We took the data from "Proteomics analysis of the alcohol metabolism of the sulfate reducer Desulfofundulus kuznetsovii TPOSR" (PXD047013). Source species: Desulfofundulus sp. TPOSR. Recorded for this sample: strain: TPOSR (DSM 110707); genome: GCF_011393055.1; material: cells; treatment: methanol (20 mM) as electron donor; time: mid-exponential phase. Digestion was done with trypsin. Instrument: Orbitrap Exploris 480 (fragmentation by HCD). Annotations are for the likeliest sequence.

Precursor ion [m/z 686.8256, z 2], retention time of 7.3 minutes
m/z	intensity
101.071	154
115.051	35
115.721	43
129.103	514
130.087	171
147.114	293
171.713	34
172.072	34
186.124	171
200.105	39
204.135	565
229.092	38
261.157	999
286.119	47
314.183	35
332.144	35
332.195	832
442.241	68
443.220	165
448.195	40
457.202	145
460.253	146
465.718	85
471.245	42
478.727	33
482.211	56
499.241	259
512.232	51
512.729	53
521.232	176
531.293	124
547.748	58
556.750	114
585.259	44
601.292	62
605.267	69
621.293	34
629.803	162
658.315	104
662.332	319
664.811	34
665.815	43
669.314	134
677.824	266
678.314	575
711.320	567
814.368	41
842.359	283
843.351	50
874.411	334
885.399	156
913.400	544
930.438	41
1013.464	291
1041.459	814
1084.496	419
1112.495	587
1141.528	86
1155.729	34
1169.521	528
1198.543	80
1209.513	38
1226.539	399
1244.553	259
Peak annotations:
mz,ion
261.16,y3
332.20,y4
1041.46,b12
1112.50,b13
678.31,p-NH3^2
711.32,b9
204.14,y2
913.40,b11
1169.52,b14
129.10,y1-H2O
1084.50,a13
1226.54,b15
874.41,y9
662.33,y7
147.11,y1
1013.46,a12
842.36,b10
677.82,p-H2O^2
499.24,b7
521.23,b12^2
186.12,y2-H2O
130.09,y1-NH3
629.80,y14^2
885.40,a11
101.07,imm Q
460.25,y5
457.20,b11^2
531.29,y6
556.75,b13^2
658.32,y15^2
1141.53,a14
1198.54,a15
601.29,y13^2
547.75,b13-H2O^2
482.21,b7-NH3
512.73,b12-H2O^2 iso1
512.23,b12-H2O^2
286.12,b5
585.26,b14^2
471.25,a7
814.37,a10
448.20,b11-H2O^2
200.11,internal-AQ
1209.51,b15-NH3
229.09,b4
115.05,b2
314.18,y4-H2O
621.29,y14-NH3^2
172.07,b3
Leading candidate: GGGGGGRPDMAQAGGK
ID confidence: 0.99
Modifications: none | Theoretical neutral mass: 1371.6313 Da | Explained intensity: 91% | Protein match: Alanine--tRNA ligase (alaS, A0A1M6ID53) | Location: 841-856 | Specificity: one end was not made by the enzyme